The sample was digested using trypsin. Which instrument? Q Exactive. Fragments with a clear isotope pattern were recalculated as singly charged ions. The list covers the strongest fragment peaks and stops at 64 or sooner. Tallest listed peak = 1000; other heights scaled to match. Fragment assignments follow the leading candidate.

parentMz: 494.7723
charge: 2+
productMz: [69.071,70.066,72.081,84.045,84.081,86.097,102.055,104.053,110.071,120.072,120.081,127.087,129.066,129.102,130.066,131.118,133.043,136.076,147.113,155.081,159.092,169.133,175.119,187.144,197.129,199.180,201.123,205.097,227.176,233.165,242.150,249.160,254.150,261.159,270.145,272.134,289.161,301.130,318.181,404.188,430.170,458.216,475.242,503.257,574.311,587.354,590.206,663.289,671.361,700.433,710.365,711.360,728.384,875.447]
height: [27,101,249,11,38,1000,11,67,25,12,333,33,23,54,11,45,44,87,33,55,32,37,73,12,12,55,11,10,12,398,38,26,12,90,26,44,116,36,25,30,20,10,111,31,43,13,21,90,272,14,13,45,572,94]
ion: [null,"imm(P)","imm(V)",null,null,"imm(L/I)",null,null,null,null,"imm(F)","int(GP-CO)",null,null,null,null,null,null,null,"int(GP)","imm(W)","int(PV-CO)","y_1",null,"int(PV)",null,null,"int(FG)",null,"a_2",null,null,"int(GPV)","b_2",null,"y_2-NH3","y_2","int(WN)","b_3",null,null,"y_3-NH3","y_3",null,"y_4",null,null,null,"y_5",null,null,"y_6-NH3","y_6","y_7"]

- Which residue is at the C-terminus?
  R = arginine.

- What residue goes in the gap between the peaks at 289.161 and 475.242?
  A difference of 186.081 is observed; it matches tryptophan (W), residue mass 186.079.

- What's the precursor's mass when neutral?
  The value is 987.530 Da, the product of (m/z − 1.00728) and 2.

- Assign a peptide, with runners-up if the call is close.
  IFGPVWNR
Match confidence: confident
Other contenders: none found

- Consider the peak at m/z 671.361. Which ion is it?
  The signal at m/z 671.361 corresponds to y_5, namely the last 5 residues (PVWNR), charge 1+.

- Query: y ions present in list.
  y1, y2, y3, y4, y5, y6 and y7.

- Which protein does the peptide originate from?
  Glucose-6-phosphate 1-dehydrogenase (NEMVEDRAFT_v1g246951, A7SRK6), residues 153 to 160 (shared; other genes: 1).

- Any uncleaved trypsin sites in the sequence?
  It has none.